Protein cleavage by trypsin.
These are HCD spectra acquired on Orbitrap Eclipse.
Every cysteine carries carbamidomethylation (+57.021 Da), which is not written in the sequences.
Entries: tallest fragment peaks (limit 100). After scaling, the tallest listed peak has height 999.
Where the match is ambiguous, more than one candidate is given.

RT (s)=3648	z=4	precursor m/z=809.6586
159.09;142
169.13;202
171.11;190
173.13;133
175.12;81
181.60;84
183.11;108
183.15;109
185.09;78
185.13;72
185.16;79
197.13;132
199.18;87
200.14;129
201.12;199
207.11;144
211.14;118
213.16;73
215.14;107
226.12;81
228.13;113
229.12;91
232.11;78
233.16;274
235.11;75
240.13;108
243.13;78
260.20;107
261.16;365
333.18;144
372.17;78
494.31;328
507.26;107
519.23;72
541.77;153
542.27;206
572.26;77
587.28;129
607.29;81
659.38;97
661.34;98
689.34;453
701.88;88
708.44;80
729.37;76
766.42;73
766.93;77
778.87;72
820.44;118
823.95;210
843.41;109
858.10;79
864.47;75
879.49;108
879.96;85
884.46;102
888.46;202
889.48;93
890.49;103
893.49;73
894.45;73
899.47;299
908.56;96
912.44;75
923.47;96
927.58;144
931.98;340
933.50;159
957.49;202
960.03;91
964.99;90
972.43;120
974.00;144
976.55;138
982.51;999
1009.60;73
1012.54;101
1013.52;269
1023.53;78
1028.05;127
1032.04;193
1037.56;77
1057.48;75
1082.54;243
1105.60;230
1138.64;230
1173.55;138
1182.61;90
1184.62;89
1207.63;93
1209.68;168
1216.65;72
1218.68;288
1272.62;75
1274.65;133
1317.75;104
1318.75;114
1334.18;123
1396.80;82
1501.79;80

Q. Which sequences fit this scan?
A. {"AVYAHFPINCVTSENNTVIEIRNFLGEK": "almost certain, 99%"}

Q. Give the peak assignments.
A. y3 (333.18), y8 (976.55), y9 (1105.60), y10 (1218.68), y11 (1317.75), y11++ (659.38), y13++ (766.93), y14++ (823.95), y15++ (888.46), y16++ (931.98), y17++ (982.51), y18++ (1032.04), b2 (171.11), b5 (542.27), b6 (689.34), b8 (899.47), b9 (1013.52), b9++ (507.26), b10 (1173.55), b10++ (587.28), b11 (1272.62), y15-NH3++ (879.96), y16-NH3++ (923.47), y17-NH3++ (974.00), y18-NH3++ (1023.53), a6 (661.34), int(YAH) (372.17), int(YAHF) (519.23), y11 isotope (1318.75)